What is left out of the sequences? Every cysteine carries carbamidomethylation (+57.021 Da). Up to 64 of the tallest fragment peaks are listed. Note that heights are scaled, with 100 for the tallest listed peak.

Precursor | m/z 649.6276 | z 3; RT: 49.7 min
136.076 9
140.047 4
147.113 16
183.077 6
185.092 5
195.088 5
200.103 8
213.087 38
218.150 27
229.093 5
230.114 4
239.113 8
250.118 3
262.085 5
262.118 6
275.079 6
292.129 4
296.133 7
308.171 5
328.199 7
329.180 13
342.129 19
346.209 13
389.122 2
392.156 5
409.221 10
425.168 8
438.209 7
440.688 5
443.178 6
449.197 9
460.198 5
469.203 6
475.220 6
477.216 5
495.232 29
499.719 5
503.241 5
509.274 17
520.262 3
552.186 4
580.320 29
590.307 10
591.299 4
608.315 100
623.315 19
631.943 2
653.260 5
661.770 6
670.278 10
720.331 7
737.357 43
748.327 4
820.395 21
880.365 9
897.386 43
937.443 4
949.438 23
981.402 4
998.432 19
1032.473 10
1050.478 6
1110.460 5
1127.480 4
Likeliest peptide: AQTHGIPDETCNNYQAK
Confidence in the match: 99%
Other contenders: none
Chemical formula: C80H123N25O30S | Theoretical neutral mass: 1945.8588 Da | Precursor mass error: +1.1 ppm | Explained intensity: 92% | Backbone bonds with an ion: 13 of 16 | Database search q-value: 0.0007 | Observed mass: 1945.861 Da | Cleavage: one end was not made by the enzyme
Assigned peaks: 147.11 [y1 +K], 218.15 [y2 +A], 346.21 [y3 +Q], 509.27 [y4 +Y], 623.32 [y5 +N], 737.36 [y6 +N], 897.39 [y7 +C], 449.20 [y7++], 998.43 [y8 +T], 499.72 [y8++], 1127.48 [y9 +E], 670.28 [y11++ +PD], 200.10 [b2 +AQ], 438.21 [b4 +TH], 495.23 [b5 +G], 608.32 [b6 +I], 820.40 [b8 +PD], 949.44 [b9 +E], 475.22 [b9++], 1050.48 [b10 +T], 328.20 [y3-H2O], 329.18 [y3-NH3], 720.33 [y6-NH3], 880.37 [y7-NH3], 440.69 [y7-NH3++], 981.40 [y8-NH3], 1110.46 [y9-NH3], 661.77 [y11-NH3++], 183.08 [b2-NH3], 477.22 [b5-H2O], 239.11 [b5-H2O++], 590.31 [b6-H2O], 1032.47 [b10-H2O], 580.32 [a6], 185.09 [int PD-CO], 195.09 [int HG], 213.09 [int PD], 229.09 [int NN], 230.11 [int QT], 262.09 [int TC], 275.08 [int CN], 292.13 [int YQ], 296.13 [int THG], 308.17 [int HGI], 342.13 [int PDE], 389.12 [int CNN], 392.16 [int NNY], 409.22 [int THGI], 443.18 [int PDET], 552.19 [int CNNY], 136.08 [Imm-Y]

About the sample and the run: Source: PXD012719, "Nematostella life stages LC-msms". The sample originates from Nematostella vectensis. Protease: trypsin. These are HCD spectra acquired on Q Exactive.